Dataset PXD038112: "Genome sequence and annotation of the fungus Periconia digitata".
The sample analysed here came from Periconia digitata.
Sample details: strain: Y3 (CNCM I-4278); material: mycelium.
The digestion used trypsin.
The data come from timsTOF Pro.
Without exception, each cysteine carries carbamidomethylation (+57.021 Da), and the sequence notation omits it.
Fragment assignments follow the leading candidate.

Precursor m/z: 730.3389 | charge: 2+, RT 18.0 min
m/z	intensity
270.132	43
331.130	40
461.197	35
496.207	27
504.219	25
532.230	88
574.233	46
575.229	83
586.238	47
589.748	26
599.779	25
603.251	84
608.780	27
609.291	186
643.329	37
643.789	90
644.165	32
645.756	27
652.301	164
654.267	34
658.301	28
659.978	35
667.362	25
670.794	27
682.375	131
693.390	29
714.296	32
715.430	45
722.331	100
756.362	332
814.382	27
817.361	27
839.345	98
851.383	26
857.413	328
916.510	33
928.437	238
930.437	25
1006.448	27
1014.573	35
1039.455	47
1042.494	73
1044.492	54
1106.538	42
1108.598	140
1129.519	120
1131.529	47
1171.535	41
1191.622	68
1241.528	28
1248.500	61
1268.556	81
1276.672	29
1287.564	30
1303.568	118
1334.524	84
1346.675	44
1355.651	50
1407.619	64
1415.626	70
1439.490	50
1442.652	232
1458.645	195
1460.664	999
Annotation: b6 532.230, b7-17 586.238, y12-18^2 599.779, y12^2 608.780, y6 609.291, y13-17^2 643.789, y13^2 652.301, y7 756.362, b9 851.383, y8 857.413, y9 928.437, y10 1042.494, y11 1129.519, y13 1303.568
Possible sequences:
1. GVSSSNATFSNGFGK, 99%
Chemical formula: C62H94N18O23; Monoisotopic mass: 1458.6739 Da; Error: -7.3 ppm; Cleavages seen: 8 of 14; Protein: Eukaryotic translation initiation factor 2A (PDIGIT_LOCUS12082, A0A9W4XV72); Location: 480-494; Protein's organism: Periconia digitata; Measured neutral mass: 1458.663 Da; Residues whose order the peaks leave open: G1-V2, S10-K15